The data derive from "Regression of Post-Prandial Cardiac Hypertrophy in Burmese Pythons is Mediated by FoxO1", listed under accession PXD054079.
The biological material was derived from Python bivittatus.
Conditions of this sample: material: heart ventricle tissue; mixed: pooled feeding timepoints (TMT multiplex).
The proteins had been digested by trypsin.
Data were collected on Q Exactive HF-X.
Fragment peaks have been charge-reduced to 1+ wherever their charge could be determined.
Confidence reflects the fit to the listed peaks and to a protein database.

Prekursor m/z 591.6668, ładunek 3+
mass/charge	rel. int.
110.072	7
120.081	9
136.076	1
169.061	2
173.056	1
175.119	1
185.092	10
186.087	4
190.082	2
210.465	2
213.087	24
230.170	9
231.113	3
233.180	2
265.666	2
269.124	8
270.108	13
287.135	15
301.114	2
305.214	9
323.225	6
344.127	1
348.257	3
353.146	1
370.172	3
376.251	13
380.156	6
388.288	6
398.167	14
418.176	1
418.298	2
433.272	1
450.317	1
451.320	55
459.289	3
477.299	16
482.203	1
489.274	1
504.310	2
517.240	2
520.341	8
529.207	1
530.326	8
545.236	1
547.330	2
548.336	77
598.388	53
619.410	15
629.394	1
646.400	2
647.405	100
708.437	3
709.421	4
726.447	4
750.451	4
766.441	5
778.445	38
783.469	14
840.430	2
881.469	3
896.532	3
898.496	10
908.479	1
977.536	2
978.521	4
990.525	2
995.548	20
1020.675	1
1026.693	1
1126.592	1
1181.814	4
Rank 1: [TMTpro]-ATAVMPDGQFK[TMTpro] (confidence 0.99)
Modifications: a TMTpro tag on the N-terminus and a TMTpro tag on K11
Elemental formula: C67[13C]14H131N15[15N]4O22S
Monoisotopic mass: 1771.9788 Da
Explained intensity: 84%
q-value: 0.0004
From protein: thioredoxin-dependent peroxiredoxin (PRDX1, A0A9F2KTA3)
Peak labels:
mz,ion
451.320,y1 +K[TMTpro]
598.388,y2 +F
726.447,y3 +Q
783.469,y4 +G
898.496,y5 +D
995.548,y6 +P
1126.592,y7 +M
376.251,b1 +[TMTpro]-A
477.299,b2 +T
548.336,b3 +A
647.405,b4 +V
778.445,b5 +M
990.525,b7 +PD
708.437,y3-H2O
709.421,y3-NH3
766.441,y4-NH3
881.469,y5-NH3
977.536,y6-H2O
978.521,y6-NH3
489.274,y6-H2O++
459.289,b2-H2O
530.326,b3-H2O
629.394,b4-H2O
348.257,a1
520.341,a3
619.410,a4
750.451,a5
173.056,int. DG
185.092,int. PD-CO
186.087,int. GQ
213.087,int. PD
270.108,int. PDG
301.114,int. DGQ
344.127,int. MPD
398.167,int. PDGQ
545.236,int. PDGQF
120.081,imm F
305.214,intact tag